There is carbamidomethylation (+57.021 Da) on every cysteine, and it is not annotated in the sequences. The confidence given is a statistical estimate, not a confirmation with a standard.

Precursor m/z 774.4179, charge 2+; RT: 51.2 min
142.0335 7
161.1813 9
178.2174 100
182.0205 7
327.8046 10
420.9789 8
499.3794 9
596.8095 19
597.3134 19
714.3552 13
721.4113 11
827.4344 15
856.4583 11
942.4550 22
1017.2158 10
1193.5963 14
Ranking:
1) K[GG]IHIDLPNEQAR (strong, 90%)
Theoretical neutral mass: 1546.8216 Da
Mass error: -0.2 ppm
Matched intensity: 35%
Cleavages seen: 4 of 11
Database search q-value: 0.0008
Source protein: 26S proteasome regulatory subunit 10B (PSMC6, P62333)
Residues: 298-309
Order not shown by the fragments: K1-I2, H3-I4, P7-R12
Assigned peaks:
596.81 → y10^2+
597.31 → y10^2+ iso1
714.36 → y6
721.41 → b5
827.43 → y7
942.46 → y8

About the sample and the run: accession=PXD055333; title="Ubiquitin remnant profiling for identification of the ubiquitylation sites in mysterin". Sample organism: Homo sapiens. Conditions of this sample: strain: HEK293T; material: cells; genotype: mysterin RZ finger mutant (H4509A) overexpression; extract: K-ε-GG ubiquitin remnant peptide enrichment. Cleaved with trypsin. The fragmentation method was HCD, and the measurements were made on Orbitrap Fusion Lumos.